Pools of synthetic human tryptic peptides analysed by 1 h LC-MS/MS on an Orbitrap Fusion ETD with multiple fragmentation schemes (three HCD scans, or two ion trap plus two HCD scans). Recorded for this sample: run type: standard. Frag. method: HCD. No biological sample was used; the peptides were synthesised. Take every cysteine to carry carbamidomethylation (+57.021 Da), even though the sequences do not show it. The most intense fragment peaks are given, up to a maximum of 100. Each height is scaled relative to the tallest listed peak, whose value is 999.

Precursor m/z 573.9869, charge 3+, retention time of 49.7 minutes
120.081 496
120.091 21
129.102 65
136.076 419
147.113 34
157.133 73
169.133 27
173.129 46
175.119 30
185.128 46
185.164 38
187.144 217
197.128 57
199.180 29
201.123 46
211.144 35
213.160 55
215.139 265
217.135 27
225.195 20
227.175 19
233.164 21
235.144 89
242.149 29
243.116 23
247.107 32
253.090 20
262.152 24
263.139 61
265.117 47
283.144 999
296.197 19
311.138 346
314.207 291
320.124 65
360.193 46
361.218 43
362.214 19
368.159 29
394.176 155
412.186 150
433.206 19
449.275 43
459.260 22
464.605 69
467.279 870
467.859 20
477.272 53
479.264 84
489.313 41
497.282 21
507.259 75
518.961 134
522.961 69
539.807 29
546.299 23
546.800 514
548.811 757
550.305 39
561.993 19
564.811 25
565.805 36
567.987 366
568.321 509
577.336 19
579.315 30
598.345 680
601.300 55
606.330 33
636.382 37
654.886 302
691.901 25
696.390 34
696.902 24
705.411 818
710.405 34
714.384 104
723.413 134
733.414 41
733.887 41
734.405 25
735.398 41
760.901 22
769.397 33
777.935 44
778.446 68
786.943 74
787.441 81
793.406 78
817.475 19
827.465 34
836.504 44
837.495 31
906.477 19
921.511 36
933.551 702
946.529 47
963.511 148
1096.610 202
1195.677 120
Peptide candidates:
* FYTIVYPLSFKVSR | 0.99
PTMs: none; Formula: C85H126N18O20; Matched intensity: 79%; Bonds covered: 13 of 13
Fragment annotation: 120.081 [immonium F], 136.076 [immonium Y], 173.129 [internal-LS-CO], 175.119 [y1], 185.164 [internal-IV-CO], 187.144 [internal-TI-CO], 197.128 [internal-TI-H2O], 201.123 [internal-LS], 211.144 [internal-PL], 213.160 [internal-IV], 215.139 [internal-TI], 235.144 [internal-VY-CO], 247.107 [internal-YT-H2O], 262.152 [y2], 263.139 [internal-VY], 265.117 [internal-YT], 283.144 [a2], 296.197 [internal-TIV-H2O], 311.138 [b2], 314.207 [internal-TIV], 360.193 [internal-VYP], 361.218 [y3], 362.214 [y6²⁺], 394.176 [b3-H2O], 412.186 [b3], 467.279 [y8²⁺], 477.272 [internal-YTIV], 489.313 [y4], 507.259 [b4-H2O], 539.807 [y9-H2O²⁺], 548.811 [y9²⁺], 567.987 [parent-H2O³⁺], 568.321 [parent-H2O³⁺+i], 598.345 [y10²⁺], 606.330 [b5-H2O], 636.382 [y5], 654.886 [y11²⁺], 696.902 [y12-NH3²⁺], 705.411 [y12²⁺], 723.413 [y6], 769.397 [b6-H2O], 777.935 [y13-H2O²⁺], 786.943 [y13²⁺], 787.441 [y13²⁺+i], 836.504 [y7], 933.551 [y8], 1096.610 [y9], 1195.677 [y10]